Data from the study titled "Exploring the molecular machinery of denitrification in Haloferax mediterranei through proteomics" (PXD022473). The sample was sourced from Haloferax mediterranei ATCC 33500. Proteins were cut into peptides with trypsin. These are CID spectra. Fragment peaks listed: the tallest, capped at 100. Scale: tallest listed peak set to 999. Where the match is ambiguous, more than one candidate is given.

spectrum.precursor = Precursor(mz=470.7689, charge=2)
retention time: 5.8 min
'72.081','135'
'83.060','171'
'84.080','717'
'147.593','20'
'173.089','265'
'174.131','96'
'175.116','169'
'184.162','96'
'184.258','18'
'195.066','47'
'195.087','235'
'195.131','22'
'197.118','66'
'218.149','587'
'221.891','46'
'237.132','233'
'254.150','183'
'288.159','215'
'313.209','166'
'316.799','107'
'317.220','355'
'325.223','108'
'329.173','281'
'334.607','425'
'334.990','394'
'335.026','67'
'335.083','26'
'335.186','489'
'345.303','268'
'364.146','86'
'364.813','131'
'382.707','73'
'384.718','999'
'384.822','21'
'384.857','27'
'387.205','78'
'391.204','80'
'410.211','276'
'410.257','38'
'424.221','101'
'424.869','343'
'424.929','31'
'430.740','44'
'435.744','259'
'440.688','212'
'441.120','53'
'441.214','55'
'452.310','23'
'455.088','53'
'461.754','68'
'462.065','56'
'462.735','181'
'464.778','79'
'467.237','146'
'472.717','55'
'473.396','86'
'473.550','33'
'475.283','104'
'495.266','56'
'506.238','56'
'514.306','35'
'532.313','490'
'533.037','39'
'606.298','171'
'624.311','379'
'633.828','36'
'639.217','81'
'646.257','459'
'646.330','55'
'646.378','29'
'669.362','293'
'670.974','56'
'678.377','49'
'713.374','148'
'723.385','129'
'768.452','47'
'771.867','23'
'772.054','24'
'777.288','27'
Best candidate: ATVHGSAVAK
ID confidence: 90%
Close rivals: none
PTMs: none; Formula: C40H69N13O13; Monoisotopic mass: 939.5138 Da; Explained intensity: 44%; Backbone bonds with an ion: 6 of 9; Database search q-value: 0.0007; Observed mass: 939.523 Da
Peak identities: Imm-V 72.081; Imm-K-NH3 84.080; b2 173.089; y2 218.149; b3-H2O 254.150; y3 317.220; y7++ 335.186; y8++ 384.718; b4-H2O 391.204; parent-H2O++ 461.754; y5 475.283; y6-H2O 514.306; y6 532.313; b7-H2O 606.298; b7 624.311; y7 669.362; b8 723.385